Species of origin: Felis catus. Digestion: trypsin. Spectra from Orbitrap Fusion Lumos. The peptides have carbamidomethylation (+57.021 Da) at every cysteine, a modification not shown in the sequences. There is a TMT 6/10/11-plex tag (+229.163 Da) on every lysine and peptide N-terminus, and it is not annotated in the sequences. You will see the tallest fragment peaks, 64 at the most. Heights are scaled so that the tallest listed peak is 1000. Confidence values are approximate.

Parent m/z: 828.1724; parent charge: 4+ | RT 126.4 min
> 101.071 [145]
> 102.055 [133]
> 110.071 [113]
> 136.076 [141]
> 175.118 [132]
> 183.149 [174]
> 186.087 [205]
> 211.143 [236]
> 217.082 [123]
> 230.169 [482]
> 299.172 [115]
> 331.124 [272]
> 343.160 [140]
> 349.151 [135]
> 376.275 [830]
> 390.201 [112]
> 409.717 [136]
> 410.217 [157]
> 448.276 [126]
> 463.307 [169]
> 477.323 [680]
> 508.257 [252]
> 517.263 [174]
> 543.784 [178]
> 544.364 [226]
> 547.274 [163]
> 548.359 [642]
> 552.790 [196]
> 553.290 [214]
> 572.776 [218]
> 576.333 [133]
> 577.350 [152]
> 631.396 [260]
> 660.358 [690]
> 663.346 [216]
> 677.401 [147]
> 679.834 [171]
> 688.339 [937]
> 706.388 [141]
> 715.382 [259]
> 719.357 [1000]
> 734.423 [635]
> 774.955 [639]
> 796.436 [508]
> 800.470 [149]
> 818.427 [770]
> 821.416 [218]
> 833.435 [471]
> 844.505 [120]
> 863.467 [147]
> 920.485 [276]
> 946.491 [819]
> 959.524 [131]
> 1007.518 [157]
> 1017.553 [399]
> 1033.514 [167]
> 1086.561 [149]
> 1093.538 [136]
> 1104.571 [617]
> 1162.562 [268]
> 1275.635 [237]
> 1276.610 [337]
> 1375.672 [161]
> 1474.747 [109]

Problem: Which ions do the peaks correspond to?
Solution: 101.071 imm(Q), 102.055 imm(E), 136.076 imm(Y), 186.087 internal-GQ, 217.082 internal-SE, 230.169 whole tag, 299.172 internal-LGQ, 331.124 internal-SEN, 343.160 internal-ENV, 349.151 internal-GQY, 376.275 y1+, 390.201 b1+, 477.323 y2+, 543.784 y9-H2O++, 548.359 y3+, 552.790 y9++, 553.290 y9++ iso1, 677.401 y4+, 719.357 b4+, 734.423 y5+, 818.427 b5+, 863.467 y6+, 920.485 y7+, 946.491 b6+, 1007.518 y8+, 1033.514 b7+, 1086.561 y9-H2O+, 1104.571 y9+, 1162.562 b8+, 1275.635 y11+, 1276.610 b9+, 1375.672 b10+, 1474.747 b11+

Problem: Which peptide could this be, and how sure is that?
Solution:
1. CISEVQSENVVLGQYVGNPSGEGEATK | 99%

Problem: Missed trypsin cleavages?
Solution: No site was missed.

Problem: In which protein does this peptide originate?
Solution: Glucose-6-phosphate 1-dehydrogenase (G6PD, A0ABI7VT67), residues 334 to 360.

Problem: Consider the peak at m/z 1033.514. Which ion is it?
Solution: The ion b7+ gives the peak at m/z 1033.514; it corresponds to the first 7 residues (CISEVQS), charge 1+.